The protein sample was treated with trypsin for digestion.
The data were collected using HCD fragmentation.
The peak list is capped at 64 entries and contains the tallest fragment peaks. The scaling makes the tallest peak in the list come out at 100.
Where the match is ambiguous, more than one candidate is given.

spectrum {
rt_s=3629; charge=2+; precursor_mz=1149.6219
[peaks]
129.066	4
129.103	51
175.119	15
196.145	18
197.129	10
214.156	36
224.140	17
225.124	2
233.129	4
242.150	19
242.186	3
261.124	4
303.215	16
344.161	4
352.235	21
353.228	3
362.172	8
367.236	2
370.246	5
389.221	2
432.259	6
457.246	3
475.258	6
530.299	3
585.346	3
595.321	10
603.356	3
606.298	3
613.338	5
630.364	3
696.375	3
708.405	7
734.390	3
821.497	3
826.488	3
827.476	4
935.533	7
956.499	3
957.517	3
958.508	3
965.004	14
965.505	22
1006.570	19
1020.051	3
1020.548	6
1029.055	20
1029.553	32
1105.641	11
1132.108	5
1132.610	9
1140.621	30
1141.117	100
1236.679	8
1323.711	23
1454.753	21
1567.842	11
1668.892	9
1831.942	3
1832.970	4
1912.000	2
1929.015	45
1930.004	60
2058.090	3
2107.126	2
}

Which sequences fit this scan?
QIKPYTLMSMVANLLYEKR (99%)

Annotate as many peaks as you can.
1141.117 [prec-NH3 2+]; 1930.004 [y16 iso1]; 1929.015 [y16]; 214.156 [a2]; 1029.553 [y17 2+ iso1]; 1140.621 [prec-H2O 2+]; 1323.711 [y11]; 965.505 [y16 2+ iso1]; 352.235 [b3-H2O]; 1454.753 [y12]; 1029.055 [y17 2+]; 1006.570 [y8]; 242.150 [b2]; 224.140 [b2-H2O]; 303.215 [y2]; 175.119 [y1]; 965.004 [y16 2+]; 1105.641 [y9]; 1567.842 [y13]; 595.321 [y4]; 1668.892 [y14]; 1236.679 [y10]; 362.172 [internal PYT]; 935.533 [y7]; 708.405 [y5]; 432.259 [y3]; 1020.548 [y17-NH3 2+]; 475.258 [internal PYTL]; 613.338 [b5-NH3]; 370.246 [b3]; 233.129 [internal PY-CO]; 261.124 [internal PY]; 344.161 [internal PYT-H2O]; 821.497 [y6]; 1020.051 [y17-H2O 2+]; 957.517 [b8-H2O]; 958.508 [b8-NH3]; 606.298 [internal PYTLM]; 1831.942 [y15]; 826.488 [b7-H2O]; 956.499 [y16-NH3 2+]; 630.364 [b5]; 242.186 [internal IK]; 225.124 [b2-NH3]; 389.221 [internal KPY]

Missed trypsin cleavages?
No cut occurred after K18, so the count is 1.